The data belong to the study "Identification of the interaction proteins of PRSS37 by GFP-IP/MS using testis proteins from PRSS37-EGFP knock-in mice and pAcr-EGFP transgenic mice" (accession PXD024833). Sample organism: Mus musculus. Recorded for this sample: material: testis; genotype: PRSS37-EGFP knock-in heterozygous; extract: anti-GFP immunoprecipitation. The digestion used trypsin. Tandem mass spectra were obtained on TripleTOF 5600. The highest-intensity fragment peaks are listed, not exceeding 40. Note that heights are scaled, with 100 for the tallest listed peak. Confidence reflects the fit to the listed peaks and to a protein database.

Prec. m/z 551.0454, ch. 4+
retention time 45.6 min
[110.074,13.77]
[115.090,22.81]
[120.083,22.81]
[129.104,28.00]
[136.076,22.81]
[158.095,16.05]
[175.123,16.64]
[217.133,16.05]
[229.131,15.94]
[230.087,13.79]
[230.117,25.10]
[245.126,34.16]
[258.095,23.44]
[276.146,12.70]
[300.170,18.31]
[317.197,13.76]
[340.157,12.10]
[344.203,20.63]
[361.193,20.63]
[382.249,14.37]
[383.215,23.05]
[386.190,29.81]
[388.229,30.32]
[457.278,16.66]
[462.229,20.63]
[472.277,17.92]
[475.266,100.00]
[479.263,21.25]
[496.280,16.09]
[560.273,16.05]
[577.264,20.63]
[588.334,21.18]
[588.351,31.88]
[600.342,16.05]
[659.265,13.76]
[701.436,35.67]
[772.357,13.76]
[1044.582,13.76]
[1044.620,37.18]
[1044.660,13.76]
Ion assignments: 475.266 y5, 1044.620 y10, 701.436 y7, 588.351 y6, 388.229 y4, 386.190 internal PC(+57.02)K, 230.117 internal SAA, 120.083 imm. F, 300.170 y3-NH3, 175.123 y1, 158.095 y1-NH3, 229.131 y2-NH3, 382.249 b4-CH4SO, 317.197 y3, 772.357 b7
Sequences that fit: {"IGM(+15.99)KNPDPC(+57.02)KPFVLISAAAR": "high"}
Chemical formula: C97H161N27O27S2
Monoisotopic mass: 2200.1497 Da
Share of listed intensity explained: 47%
Bonds covered: 8 of 19
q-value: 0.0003
Organism: Mus musculus
Neutral mass: 2200.152 Da
Order not shown by the fragments: I1-D7, P8-K10, P11-V13